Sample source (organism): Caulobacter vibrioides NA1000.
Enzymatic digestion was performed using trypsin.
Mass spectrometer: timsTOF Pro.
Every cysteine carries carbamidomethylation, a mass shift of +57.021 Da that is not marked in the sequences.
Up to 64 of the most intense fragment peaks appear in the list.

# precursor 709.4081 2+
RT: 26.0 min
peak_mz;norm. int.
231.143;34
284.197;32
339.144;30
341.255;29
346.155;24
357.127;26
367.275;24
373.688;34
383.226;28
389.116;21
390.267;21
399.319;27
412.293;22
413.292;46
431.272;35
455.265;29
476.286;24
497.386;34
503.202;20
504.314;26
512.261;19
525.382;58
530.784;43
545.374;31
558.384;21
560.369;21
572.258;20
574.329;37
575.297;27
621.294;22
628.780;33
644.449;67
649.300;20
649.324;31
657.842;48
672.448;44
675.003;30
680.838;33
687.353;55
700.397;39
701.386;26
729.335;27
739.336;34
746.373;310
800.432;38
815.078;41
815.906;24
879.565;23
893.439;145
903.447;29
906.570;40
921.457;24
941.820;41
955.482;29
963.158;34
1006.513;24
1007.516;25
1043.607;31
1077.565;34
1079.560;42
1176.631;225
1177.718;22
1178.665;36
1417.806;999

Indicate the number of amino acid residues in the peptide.
A total of 12 residues.

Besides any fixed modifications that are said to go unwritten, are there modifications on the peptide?
Nope.

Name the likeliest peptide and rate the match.
  KIVALFPHHAER (almost certain)

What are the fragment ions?
512.26  y_4
649.32  y_5
746.37  y_6
373.69  y_6(2+)
893.44  y_7
1006.51  y_8
1077.57  y_9
1176.63  y_10
341.26  b_3
412.29  b_4
525.38  b_5
672.45  b_6
906.57  b_8
1043.61  b_9
729.34  y_6-NH3
497.39  a_5
644.45  a_6
700.40  precursor-H2O(2+)
1417.81  precursor
284.20  internal IVA
572.26  internal PHHAE
1007.52  y_8 13C

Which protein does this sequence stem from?
PerM-family permease (CCNA_00087, A0A0H3C5X4), residues 176 to 187.

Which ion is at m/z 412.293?
Ion b_4 is the peak at m/z 412.293: the first 4 residues (KIVA), charge 1+.

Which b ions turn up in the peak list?
b3, b4, b5, b6, b8 and b9.